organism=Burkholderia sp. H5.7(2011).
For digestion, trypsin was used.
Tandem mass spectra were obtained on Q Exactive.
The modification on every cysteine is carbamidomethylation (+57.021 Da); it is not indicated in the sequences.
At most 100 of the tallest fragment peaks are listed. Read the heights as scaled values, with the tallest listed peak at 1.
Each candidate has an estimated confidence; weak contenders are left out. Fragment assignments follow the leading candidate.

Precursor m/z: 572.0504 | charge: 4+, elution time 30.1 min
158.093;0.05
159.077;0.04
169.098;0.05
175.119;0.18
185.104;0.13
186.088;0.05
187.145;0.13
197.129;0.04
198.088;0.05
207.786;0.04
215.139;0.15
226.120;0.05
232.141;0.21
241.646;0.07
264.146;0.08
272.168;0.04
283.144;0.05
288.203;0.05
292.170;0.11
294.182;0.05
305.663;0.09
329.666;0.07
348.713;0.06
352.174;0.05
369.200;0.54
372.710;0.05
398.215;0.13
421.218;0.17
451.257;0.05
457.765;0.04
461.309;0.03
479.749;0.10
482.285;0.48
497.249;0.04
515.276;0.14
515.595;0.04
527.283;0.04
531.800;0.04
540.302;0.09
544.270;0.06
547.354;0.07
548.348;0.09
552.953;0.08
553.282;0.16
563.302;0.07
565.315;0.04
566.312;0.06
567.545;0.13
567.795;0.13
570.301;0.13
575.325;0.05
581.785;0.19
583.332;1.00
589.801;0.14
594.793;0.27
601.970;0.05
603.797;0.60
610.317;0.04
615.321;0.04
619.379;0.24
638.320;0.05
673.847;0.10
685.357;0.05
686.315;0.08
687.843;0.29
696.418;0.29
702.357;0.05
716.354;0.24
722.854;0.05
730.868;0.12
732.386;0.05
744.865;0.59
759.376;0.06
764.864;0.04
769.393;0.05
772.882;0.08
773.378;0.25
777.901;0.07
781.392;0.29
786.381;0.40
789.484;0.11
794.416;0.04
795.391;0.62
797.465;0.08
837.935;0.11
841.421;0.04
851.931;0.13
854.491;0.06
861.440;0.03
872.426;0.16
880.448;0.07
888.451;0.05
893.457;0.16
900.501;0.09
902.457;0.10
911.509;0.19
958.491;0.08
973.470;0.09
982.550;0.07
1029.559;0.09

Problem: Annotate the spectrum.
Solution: 158.09 y1-NH3 | 159.08 int GT | 169.10 int PA | 175.12 y1 | 185.10 y3²⁺ | 186.09 int NA | 187.15 int TL-CO | 197.13 int TL-H2O | 215.14 int TL | 226.12 int PAG | 232.14 y2 | 241.65 y4²⁺ | 283.14 int PAGG | 292.17 y5²⁺ | 348.71 y6²⁺ | 352.17 y3-NH3 | 369.20 y3 | 421.22 b7²⁺ | 482.29 y4 | 540.30 y11²⁺ | 544.27 b9-H2O²⁺ | 566.31 y5-NH3 | 567.55 prec-H2O⁴⁺ | 567.80 prec-NH3⁴⁺ | 570.30 b5 | 583.33 y5 | 594.79 b10-H2O²⁺ | 601.97 b17³⁺ | 603.80 b10²⁺ | 685.36 b19³⁺ | 687.84 b12²⁺ | 696.42 y6 | 716.35 b13²⁺ | 744.87 b14²⁺ | 786.38 b15-H2O²⁺ | 795.39 b15²⁺ | 797.47 y7 | 851.93 b16²⁺ | 854.49 y8 | 893.46 b17-H2O²⁺ | 902.46 b17²⁺ | 911.51 y9 | 982.55 y10

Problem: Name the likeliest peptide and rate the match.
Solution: RLNADRDYTTPAGGTLTLHGR - confident, 99%

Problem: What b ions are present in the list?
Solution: b5, b7, b10, b12, b13, b14, b15, b16, b17 and b19.

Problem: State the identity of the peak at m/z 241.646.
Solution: m/z 241.646 corresponds to y4²⁺, i.e. the last 4 residues (LHGR), charge 2+.

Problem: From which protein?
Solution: Malate synthase G (glcB, A0AAW3NCS4, Burkholderia ubonensis), residues 310 to 330.

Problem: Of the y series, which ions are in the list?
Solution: y1, y2, y3, y4, y5, y6, y7, y8, y9, y10 and y11.